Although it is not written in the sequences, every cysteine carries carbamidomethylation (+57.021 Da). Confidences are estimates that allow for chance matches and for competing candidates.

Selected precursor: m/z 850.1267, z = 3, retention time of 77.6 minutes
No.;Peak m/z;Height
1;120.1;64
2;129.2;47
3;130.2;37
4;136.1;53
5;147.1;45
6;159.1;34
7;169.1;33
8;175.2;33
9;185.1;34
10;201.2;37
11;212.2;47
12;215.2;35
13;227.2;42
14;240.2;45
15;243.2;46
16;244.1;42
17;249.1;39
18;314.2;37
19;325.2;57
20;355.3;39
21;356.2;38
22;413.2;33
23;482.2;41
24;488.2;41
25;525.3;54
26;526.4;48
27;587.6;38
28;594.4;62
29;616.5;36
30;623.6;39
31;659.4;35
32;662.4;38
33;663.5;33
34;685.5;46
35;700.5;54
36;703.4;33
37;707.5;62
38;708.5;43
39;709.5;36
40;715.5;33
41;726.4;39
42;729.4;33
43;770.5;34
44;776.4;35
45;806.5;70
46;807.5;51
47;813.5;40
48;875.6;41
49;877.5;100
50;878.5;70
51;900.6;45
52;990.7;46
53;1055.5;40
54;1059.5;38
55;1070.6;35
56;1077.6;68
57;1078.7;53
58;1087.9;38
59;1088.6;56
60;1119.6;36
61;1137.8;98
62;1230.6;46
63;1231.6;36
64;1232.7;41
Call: LFGSQVASSAEPAALELAVINYGIK
Certainty: 0.99
Runners-up: none
Theoretical neutral mass: 2547.3585 Da
Explained intensity: 30%
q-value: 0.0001
Organism: Exaiptasia diaphana
Order not shown by the fragments: L1-A7, S8-E11, P12-A13, L17-A18, N21-I24
Annotated peaks: 120.1 immonium F; 129.2 y(1)-H2O; 136.1 immonium Y; 147.1 y(1); 594.4 y(5); 623.6 b(13) 2+; 703.4 b(7); 707.5 y(6); 715.5 b(15) 2+; 806.5 y(7); 877.5 y(8) or b(9); 990.7 y(9); 1077.6 b(11); 1078.7 b(11) iso1; 1119.6 y(10); 1232.7 y(11)

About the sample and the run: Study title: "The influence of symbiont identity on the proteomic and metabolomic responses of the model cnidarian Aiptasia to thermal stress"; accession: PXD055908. Organism: Exaiptasia diaphana. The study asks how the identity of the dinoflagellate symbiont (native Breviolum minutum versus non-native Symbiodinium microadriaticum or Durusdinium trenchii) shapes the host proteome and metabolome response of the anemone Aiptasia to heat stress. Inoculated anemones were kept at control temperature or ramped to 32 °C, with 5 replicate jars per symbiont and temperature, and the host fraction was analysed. Sample details: material: host tissue fraction (symbionts removed). Digested with trypsin. Data were collected with HCD fragmentation on Orbitrap Fusion Lumos. MS2 resolution: low (0.5 m/z tolerance).